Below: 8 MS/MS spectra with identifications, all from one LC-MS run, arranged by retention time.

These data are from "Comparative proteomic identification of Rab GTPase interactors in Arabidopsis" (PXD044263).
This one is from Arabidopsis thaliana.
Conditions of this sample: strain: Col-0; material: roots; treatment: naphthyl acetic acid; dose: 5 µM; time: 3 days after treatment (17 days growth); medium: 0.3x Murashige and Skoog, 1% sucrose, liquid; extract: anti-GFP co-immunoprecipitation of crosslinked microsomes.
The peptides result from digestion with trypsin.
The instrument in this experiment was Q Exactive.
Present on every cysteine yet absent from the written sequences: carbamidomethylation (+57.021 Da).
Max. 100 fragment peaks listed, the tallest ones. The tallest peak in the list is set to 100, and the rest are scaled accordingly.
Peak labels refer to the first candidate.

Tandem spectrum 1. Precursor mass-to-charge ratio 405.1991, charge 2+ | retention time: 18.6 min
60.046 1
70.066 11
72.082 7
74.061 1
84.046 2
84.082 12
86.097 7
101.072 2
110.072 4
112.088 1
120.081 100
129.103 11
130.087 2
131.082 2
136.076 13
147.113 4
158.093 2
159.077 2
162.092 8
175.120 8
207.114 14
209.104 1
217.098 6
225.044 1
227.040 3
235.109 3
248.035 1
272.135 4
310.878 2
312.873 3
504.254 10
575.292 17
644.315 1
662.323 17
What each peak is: immonium S = 60.046 | immonium Q-NH3 = 84.046 | immonium Q = 101.072 | immonium R-NH3 = 112.088 | immonium F = 120.081 | int SA-CO = 131.082 | y(1)-NH3 = 158.093 | int SA = 159.077 | y(1) = 175.120 | a(2) = 207.114 | b(2)-H2O = 217.098 | b(2) = 235.109 | y(2)-NH3 = 272.135 | y(4) = 504.254 | y(5) = 575.292 | y(6)-H2O = 644.315 | y(6) = 662.323
Candidate: FSASQNR - near certain, 99%

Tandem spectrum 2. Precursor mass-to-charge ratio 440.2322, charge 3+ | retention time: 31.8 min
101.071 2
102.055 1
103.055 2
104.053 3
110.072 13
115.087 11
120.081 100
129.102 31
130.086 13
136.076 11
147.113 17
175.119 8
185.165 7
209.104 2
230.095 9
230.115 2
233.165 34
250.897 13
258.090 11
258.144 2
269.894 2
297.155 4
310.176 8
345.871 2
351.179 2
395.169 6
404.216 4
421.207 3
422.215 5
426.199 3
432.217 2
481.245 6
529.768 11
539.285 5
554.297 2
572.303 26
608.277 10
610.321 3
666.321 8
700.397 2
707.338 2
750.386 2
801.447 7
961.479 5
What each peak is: immonium E = 102.055 | immonium F = 120.081 | y(1)-H2O = 129.102 | y(1)-NH3 = 130.086 | y(1) = 147.113 | int PC-CO = 230.095 | a(2) = 233.165 | int PC = 258.090 | y(2)-H2O = 258.144 | int PAGA = 297.155 | y(4) = 404.216 | int PAGAE = 426.199 | y(9) 2+ = 481.245 | y(10) 2+ = 529.768 | y(6)-H2O = 554.297 | y(6) = 572.303 | y(7) = 700.397 | y(8) = 801.447 | y(9) = 961.479
Candidate: FLPCTKPAGAEK - near certain, 99%

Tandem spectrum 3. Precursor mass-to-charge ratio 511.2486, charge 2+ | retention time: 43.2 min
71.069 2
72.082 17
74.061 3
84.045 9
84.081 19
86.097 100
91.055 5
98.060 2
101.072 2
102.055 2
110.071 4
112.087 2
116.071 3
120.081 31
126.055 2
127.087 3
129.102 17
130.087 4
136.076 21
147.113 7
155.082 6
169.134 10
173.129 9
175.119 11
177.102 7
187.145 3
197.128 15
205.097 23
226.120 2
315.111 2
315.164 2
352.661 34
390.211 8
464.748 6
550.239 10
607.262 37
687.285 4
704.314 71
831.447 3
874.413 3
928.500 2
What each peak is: immonium L/I = 86.097 | immonium R-NH3 = 112.087 | immonium F = 120.081 | int PG-CO = 127.087 | int PG = 155.082 | y(1) = 175.119 | a(2) = 177.102 | b(2) = 205.097 | int PGC = 315.111 | y(7) 2+ = 352.661 | y(4) = 390.211 | y(5) = 550.239 | y(6) = 607.262 | y(7)-NH3 = 687.285 | y(7) = 704.314 | y(9) = 874.413
Candidate: FGLPGCGSAR - near certain, 99%

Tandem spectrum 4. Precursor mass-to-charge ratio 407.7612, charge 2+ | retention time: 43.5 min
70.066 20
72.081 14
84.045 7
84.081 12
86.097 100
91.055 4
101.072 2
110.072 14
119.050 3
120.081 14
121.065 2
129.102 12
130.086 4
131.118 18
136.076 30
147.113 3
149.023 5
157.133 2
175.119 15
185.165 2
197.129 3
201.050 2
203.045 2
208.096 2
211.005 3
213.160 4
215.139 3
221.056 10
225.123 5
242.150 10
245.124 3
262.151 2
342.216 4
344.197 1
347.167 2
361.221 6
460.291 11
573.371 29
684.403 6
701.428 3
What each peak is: immonium V = 72.081 | immonium Q-NH3 = 84.045 | immonium L/I = 86.097 | immonium Q = 101.072 | y(1) = 175.119 | int LV-CO = 185.165 | int LV = 213.160 | b(2)-NH3 = 225.123 | b(2) = 242.150 | y(2)-NH3 = 245.124 | y(2) = 262.151 | y(6)-H2O 2+ = 342.216 | y(3)-NH3 = 344.197 | y(3) = 361.221 | y(4) = 460.291 | y(5) = 573.371 | y(6)-NH3 = 684.403 | y(6) = 701.428
Candidate: LQLVVSR - near certain, 99%

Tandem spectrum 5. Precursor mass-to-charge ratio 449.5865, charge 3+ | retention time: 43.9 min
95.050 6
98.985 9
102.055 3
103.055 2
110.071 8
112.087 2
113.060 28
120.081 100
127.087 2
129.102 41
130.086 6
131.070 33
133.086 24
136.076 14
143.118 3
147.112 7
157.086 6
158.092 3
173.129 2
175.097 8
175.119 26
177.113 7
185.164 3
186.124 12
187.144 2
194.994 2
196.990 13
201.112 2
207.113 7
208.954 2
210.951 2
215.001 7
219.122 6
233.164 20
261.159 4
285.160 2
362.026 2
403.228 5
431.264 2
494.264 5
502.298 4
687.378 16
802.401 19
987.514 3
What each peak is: immonium R-NH3 = 112.087 | immonium F = 120.081 | y(1)-NH3 = 158.092 | y(1) = 175.119 | int GK = 186.124 | a(2) = 233.164 | b(2) = 261.159 | y(3) = 403.228 | y(9) 2+ = 494.264 | y(4) = 502.298 | y(6) = 687.378 | y(7) = 802.401 | y(9) = 987.514
Candidate: FLVGKDGQVIDR - near certain, 99%

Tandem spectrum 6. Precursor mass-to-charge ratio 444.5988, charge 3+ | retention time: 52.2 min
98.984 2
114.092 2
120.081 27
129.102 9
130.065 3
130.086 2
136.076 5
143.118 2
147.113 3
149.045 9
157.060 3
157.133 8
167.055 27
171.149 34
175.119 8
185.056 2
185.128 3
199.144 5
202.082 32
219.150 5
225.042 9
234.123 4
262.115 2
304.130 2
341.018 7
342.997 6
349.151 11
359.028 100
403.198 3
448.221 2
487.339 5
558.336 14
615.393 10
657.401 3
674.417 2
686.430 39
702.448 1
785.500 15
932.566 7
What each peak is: immonium F = 120.081 | y(1)-H2O = 129.102 | y(1)-NH3 = 130.086 | y(1) = 147.113 | a(2) = 171.149 | b(2) = 199.144 | int SNF = 349.151 | int VSNF = 448.221 | y(4) = 487.339 | y(5) = 615.393 | y(6) = 686.430 | y(7) = 785.500 | y(8) = 932.566
Candidate: VVSNFVAQALRK - near certain, 99%

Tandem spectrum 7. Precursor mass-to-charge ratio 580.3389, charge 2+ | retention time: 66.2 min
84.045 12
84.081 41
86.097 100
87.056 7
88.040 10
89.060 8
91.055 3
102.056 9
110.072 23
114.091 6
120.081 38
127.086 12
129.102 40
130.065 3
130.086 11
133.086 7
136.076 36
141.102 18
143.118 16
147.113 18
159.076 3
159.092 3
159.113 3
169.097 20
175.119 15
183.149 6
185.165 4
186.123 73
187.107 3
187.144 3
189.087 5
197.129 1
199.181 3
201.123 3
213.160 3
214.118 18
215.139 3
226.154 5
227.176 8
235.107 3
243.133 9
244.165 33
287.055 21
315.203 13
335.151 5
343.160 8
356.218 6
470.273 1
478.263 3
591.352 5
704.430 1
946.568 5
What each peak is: immonium E-H2O = 84.045 | immonium K-NH3 = 84.081 | immonium L/I = 86.097 | a(1) = 87.056 | immonium E = 102.056 | y(1)-H2O = 129.102 | y(1)-NH3 = 130.086 | immonium Y = 136.076 | int AP-CO = 141.102 | y(1) = 147.113 | int AP = 169.097 | a(2) = 186.123 | int LL-CO = 199.181 | b(2) = 214.118 | int EL-CO = 215.139 | y(2)-H2O = 226.154 | int LL = 227.176 | int YA = 235.107 | int EL = 243.133 | y(2) = 244.165 | y(3) = 315.203 | b(3) = 343.160 | int ELL = 356.218 | y(4) = 478.263 | y(5) = 591.352 | y(6) = 704.430 | y(8) = 946.568
Candidate: NVELLLYAPK - near certain, 99%

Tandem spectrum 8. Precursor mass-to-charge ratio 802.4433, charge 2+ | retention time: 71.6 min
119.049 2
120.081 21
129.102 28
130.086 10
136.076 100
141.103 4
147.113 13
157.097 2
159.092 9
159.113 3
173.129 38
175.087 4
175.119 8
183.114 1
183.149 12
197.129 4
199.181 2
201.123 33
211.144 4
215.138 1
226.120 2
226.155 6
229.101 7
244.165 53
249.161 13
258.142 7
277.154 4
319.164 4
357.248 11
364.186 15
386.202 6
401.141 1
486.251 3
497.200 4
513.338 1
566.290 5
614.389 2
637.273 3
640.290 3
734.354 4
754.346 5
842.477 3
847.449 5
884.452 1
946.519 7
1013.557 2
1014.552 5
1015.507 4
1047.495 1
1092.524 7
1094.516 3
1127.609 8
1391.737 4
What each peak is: y(1)-H2O = 129.102 | y(1)-NH3 = 130.086 | immonium Y = 136.076 | y(1) = 147.113 | int GV = 157.097 | a(2) = 173.129 | b(2)-H2O = 183.114 | int IP-CO = 183.149 | int LT-H2O = 197.129 | b(2) = 201.123 | int IP = 211.144 | int LT = 215.138 | y(2)-H2O = 226.155 | y(2) = 244.165 | int LY-CO = 249.161 | int TGV = 258.142 | int LY = 277.154 | y(3) = 357.248 | b(3) = 364.186 | int NGND = 401.141 | y(5) = 513.338 | y(6) = 614.389 | y(10) = 1013.557 | y(11) = 1127.609
Candidate: SLYLNGNDLTGVIPK - very likely, 90%